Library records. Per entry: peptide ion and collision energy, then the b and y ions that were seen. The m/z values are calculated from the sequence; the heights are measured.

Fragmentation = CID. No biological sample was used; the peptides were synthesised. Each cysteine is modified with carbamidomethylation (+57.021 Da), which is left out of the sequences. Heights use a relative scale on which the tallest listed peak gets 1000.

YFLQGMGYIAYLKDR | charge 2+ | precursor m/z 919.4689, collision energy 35
290.1459	36 y2
311.1390	163 b2
418.2408	99 y3
424.2231	65 b3
521.2900	21 y8^2
531.3250	234 y4
549.8007	11 y9^2
552.2817	35 b4
609.3031	43 b5
615.3210	17 y10^2
643.8317	92 y11^2
694.3882	313 y5
707.8610	274 y12^2
740.3436	55 b6
764.4030	958 y13^2
765.4254	636 y6
797.3651	80 b7
832.4131	27 b14^2
837.9373	98 y14^2
878.5094	447 y7
960.4284	61 b8
1041.5728	318 y8
1073.5125	85 b9
1098.5942	980 y9
1144.5496	64 b10
1229.6348	253 y10
1286.6561	1000 y11
1307.6129	65 b11
1414.7147	260 y12
1420.6970	36 b12
1527.7988	88 y13
1548.7920	7 b13
1663.8188	131 b14
1674.8672	3 y14

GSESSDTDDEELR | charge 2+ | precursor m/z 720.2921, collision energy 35
274.1034	71 b3
288.2030	158 y2
361.1354	154 b4
417.2456	190 y3
439.1985	60 y7^2
448.1674	173 b5
496.7120	12 y8^2
540.2280	80 y9^2
546.2882	165 y4
563.1943	146 b6
583.7440	130 y10^2
648.2653	603 y11^2
661.3151	655 y5
664.2421	528 b7
776.3421	605 y6
779.2690	415 b8
877.3898	661 y7
894.2959	197 b9
992.4167	1000 y8
1023.3385	97 b10
1079.4487	858 y9
1152.3811	86 b11
1166.4807	715 y10
1265.4652	207 b12

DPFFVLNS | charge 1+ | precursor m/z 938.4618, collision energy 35
333.1768	5 y3
360.1554	55 b3
432.2453	16 y4
507.2238	192 b4
579.3137	47 y5
606.2922	721 b5
719.3763	1000 b6
726.3821	26 y6
823.4349	21 y7
833.4192	670 b7

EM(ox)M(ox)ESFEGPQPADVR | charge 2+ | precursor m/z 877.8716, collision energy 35
274.1874	133 y2
277.0853	30 b2
389.2143	93 y3
424.1207	19 b3
460.2514	15 y4
484.7434	1 y9^2
553.1633	21 b4
557.3042	843 y5
558.2776	86 y10^2
640.1953	40 b5
666.3149	1 y12^2
685.3628	18 y6
739.8326	44 y13^2
782.4155	305 y7
787.2637	67 b6
813.3503	18 y14^2
839.4370	1000 y8
916.3063	172 b7
968.4796	411 y9
973.3278	64 b8
1070.3805	8 b9
1115.5480	188 y10
1198.4391	302 b10
1202.5801	149 y11
1295.4918	14 b11
1331.6227	46 y12
1366.5289	74 b12
1478.6581	37 y13
1481.5559	119 b13
1580.6244	60 b14